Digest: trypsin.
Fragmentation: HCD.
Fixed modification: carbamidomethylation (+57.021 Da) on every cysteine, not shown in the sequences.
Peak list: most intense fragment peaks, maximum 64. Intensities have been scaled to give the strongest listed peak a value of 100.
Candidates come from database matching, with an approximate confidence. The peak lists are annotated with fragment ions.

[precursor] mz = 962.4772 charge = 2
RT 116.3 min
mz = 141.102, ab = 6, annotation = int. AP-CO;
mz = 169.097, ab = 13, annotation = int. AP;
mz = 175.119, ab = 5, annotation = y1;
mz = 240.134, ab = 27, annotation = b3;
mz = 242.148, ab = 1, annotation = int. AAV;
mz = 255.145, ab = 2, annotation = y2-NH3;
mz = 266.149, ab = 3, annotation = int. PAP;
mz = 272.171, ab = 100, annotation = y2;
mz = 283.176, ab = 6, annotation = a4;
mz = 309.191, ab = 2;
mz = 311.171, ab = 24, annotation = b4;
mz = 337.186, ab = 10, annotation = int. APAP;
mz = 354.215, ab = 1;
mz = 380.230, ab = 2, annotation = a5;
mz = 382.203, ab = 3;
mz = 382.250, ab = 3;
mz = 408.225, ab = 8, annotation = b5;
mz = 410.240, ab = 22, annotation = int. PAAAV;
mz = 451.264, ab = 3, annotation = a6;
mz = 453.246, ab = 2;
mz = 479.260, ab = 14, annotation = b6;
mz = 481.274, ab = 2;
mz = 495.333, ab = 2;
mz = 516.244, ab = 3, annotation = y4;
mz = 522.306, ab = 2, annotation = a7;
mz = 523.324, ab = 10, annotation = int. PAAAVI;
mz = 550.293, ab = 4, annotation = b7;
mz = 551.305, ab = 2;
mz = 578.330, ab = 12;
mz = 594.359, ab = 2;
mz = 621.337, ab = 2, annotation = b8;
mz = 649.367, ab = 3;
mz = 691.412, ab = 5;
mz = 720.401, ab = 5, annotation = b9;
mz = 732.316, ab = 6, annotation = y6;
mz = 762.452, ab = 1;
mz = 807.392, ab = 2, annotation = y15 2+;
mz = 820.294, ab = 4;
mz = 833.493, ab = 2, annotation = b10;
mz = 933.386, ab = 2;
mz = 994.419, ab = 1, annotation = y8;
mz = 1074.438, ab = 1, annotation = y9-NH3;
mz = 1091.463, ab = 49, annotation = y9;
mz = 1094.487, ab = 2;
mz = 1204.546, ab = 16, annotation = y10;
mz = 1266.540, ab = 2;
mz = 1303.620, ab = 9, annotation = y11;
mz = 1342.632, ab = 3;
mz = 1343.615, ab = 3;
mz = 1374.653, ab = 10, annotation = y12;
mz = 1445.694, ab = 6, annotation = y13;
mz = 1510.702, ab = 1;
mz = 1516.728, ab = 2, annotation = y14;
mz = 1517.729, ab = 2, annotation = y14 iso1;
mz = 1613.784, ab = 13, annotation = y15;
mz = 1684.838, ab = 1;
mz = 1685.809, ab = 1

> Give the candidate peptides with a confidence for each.
AAPAPAAAVIPFDTDEDPR
Posterior probability: 0.98

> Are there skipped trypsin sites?
Zero missed sites.